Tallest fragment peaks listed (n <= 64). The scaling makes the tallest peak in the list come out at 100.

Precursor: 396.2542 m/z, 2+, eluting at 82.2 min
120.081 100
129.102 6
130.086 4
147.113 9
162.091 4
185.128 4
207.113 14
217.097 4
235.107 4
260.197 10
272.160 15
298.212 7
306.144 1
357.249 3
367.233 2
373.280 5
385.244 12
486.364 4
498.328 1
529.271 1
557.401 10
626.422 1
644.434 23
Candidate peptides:
1) FSALLIK	very strong, 99%
Modified residues: none; Elemental formula: C39H66N8O9; Calculated monoisotopic mass: 790.4953 Da; Precursor mass error: -1.8 ppm; Intensity explained: 95%; Bond coverage: 6 of 6; Taxon: Homo sapiens
Ion assignments: {"120.08": "imm F", "644.43": "y6", "272.16": "internal SAL", "207.11": "a2", "385.24": "internal SALL", "260.20": "y2", "557.40": "y5", "147.11": "y1", "298.21": "internal ALL", "129.10": "y1-H2O", "373.28": "y3", "130.09": "y1-NH3", "185.13": "internal AL", "486.36": "y4", "235.11": "b2", "217.10": "b2-H2O", "306.14": "b3", "626.42": "y6-H2O"}

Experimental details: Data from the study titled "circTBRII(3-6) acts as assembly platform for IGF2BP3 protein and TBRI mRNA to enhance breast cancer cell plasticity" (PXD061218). This one is from Homo sapiens. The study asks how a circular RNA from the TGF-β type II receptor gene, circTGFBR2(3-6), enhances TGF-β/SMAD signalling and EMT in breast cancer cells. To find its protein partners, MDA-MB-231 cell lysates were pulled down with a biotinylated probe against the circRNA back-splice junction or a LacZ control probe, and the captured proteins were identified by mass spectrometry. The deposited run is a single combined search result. Sample details: strain: MDA-MB-231; material: cell lysate; extract: RNA pull-down with biotinylated antisense probe, on-bead tryptic digest. The enzyme used for digestion was trypsin. The mass spectrometer used was Orbitrap Exploris 480, with HCD as the fragmentation method.